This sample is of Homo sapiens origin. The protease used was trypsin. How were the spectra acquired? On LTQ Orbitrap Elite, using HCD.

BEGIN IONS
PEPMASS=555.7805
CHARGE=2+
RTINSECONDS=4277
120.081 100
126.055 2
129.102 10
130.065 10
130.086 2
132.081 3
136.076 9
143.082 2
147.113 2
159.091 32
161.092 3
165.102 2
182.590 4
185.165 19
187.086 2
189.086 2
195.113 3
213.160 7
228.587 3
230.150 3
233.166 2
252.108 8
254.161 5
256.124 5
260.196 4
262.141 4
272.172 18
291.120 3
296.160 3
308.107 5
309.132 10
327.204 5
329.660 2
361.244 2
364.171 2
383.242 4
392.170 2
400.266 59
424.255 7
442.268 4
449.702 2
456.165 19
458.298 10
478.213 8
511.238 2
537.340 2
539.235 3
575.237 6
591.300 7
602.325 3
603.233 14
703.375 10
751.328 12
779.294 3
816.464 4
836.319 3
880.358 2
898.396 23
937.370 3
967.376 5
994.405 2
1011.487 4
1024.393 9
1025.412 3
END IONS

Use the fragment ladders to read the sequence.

A neutral mass of 1109.546 Da follows from the precursor at m/z 555.7805 with charge 2+.

The y-ion series, read from the C-terminus, with a start of 19.018 (water plus a proton):
y1 147.113: +128.095 = K
y2 262.141: +115.028 = D
y4 478.213: +216.072 = a mass that would fit D + T, or E + S
y5 591.300: +113.087 = L/I
y6 751.328: +160.028 = C(+57.02)
y7 898.396: +147.068 = F
y8 1011.487: +113.091 = L/I
Gap between the last y ion and the whole peptide (MH+): 99.07 = V

Result: VLFC(cam)L(216.072 Da)DK, incomplete where a mass is shown. L = Leu or Ile.

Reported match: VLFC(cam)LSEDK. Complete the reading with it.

Gap 216.072 -> SE (216.075)
Whole peptide: calculated 1109.543 Da, measured 1109.546.

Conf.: confident
Matched peaks:
120.08	imm. F
129.10	y1-H2O
130.09	y1-NH3
147.11	y1
185.17	a2
213.16	b2
262.14	y2
449.70	y7 2+
478.21	y4
591.30	y5
751.33	y6
898.40	y7
1011.49	y8